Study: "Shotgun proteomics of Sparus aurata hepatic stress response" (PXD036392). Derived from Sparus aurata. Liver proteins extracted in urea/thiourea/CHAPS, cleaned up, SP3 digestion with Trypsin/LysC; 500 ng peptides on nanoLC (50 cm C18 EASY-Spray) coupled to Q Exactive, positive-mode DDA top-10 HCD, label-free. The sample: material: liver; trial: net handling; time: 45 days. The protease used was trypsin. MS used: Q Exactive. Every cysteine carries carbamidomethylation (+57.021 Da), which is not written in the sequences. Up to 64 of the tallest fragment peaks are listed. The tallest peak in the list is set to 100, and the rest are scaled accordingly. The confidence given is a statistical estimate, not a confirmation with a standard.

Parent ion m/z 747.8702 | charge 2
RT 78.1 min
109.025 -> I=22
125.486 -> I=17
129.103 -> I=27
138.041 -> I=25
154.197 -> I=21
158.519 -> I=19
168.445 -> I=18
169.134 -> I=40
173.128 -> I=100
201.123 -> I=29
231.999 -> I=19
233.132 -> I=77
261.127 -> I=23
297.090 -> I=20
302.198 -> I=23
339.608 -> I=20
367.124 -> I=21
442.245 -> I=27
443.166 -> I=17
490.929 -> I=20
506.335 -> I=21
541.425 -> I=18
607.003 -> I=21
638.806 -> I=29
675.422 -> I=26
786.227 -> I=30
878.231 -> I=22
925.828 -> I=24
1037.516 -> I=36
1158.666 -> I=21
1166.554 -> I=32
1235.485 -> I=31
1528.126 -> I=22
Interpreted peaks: [(129.103, "y_1-H2O"), (173.128, "a_2"), (201.123, "b_2"), (506.335, "y_4"), (638.806, "y_11-H2O++"), (1037.516, "y_9"), (1166.554, "y_10")]
First choice: TVQEDEEASVFLK (90%)
Modifications: none
Theoretical neutral mass: 1493.7250 Da
Intensity explained: 30%
Taxon: Sparus aurata
Precursor neutral mass: 1493.726 Da
Residues whose order the peaks leave open: T1-V2, D5-S9, V10-K13